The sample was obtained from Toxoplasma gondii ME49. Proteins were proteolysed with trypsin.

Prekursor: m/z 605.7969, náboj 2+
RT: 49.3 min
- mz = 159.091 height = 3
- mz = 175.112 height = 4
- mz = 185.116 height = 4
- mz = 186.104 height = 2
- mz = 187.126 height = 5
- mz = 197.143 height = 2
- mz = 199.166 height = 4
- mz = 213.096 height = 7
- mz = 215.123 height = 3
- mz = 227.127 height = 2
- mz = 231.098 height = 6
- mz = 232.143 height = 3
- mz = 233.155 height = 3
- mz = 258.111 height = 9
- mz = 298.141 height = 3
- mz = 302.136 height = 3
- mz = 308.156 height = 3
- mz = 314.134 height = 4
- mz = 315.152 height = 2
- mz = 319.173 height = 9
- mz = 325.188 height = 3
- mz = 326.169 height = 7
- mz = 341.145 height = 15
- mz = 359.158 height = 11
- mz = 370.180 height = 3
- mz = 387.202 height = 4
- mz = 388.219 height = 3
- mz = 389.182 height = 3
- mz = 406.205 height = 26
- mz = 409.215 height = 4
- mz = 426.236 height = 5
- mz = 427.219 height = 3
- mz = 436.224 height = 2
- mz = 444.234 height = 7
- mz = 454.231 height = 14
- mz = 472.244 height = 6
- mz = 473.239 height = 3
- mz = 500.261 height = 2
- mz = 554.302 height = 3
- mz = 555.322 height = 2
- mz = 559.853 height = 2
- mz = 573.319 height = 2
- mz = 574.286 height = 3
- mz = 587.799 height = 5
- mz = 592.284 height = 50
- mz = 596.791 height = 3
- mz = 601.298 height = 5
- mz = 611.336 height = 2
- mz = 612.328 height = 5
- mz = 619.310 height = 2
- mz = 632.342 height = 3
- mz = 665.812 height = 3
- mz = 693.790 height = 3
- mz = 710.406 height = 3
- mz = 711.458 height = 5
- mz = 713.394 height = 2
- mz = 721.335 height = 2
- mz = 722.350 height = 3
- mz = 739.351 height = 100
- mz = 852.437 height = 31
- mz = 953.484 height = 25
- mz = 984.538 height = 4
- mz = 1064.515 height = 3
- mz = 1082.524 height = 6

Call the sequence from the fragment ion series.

For precursor m/z 605.7969 and charge 2+: neutral mass 1209.579 Da.

The y-ion series, read from the C-terminus, with a start of 19.018 (water plus a proton):
y2 232.143: +213.125 = a gap that fits G + R, or N + V (order open)
y3 319.173: +87.030 = S
y4 406.205: +87.032 = S
y5 592.284: +186.079 = W
y6 739.351: +147.067 = F
y7 852.437: +113.086 = L/I
y8 953.484: +101.047 = T
y9 1082.524: +129.040 = E
From the end of the y ladder to the whole peptide (MH+): 128.06 = a gap that fits Q, or A + G (order open)

b ions in order from the N-terminus, measured from a proton (1.007):
b(n) 258.111: +257.104 = a gap that fits A + W, or E + Q (order open)
b(n) 359.158: +101.047 = T
b(n) 472.244: +113.086 = L/I
b(n) 619.310: +147.066 = F

Sequence with mass gaps: <gap 128.06>ETLFWSS<gap 213.125>. Any L could be I.

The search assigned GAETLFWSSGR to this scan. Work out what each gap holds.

GA weighs 128.059, for the gap of 128.06.
GR weighs 213.123, for the gap of 213.125.
The peptide's calculated mass is 1209.578 Da.

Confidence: confident, 99%
Assignments: 159.091 immonium W, 231.098 int ET, 232.143 y_2, 258.111 b_3, 302.136 int AET, 319.173 y_3, 341.145 b_4-H2O, 359.158 b_4, 370.180 y_6++, 389.182 y_4-NH3, 406.205 y_4, 454.231 b_5-H2O, 472.244 b_5, 592.284 y_5, 596.791 precursor-H2O++, 601.298 b_6-H2O, 619.310 b_6, 739.351 y_6, 852.437 y_7, 953.484 y_8, 1064.515 y_9-H2O, 1082.524 y_9